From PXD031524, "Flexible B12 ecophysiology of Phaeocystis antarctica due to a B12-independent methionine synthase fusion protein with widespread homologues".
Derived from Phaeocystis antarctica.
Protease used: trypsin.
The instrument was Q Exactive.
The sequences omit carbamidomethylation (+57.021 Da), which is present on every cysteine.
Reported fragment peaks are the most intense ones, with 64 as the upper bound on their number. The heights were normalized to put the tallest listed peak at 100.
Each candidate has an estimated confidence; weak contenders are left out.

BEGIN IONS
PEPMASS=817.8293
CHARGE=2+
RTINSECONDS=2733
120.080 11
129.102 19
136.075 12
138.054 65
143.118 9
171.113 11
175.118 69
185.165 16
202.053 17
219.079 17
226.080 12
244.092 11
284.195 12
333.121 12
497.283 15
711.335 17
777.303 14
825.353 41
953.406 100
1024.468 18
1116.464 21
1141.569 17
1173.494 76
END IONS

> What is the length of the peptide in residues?
Peptide length = 14 residues.

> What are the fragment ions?
y1 +R (175.118), y6 (825.353), y8 +GA (953.406), y9 +Y (1116.464), y10 +G (1173.494), b2 +AM(+15.99) (219.079), b3 +N (333.121), internal-NE-H2O (226.080), internal-NE (244.092), imm Y (136.075)

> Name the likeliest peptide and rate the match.
AM(+15.99)NEGYGAGYEWDR [99%]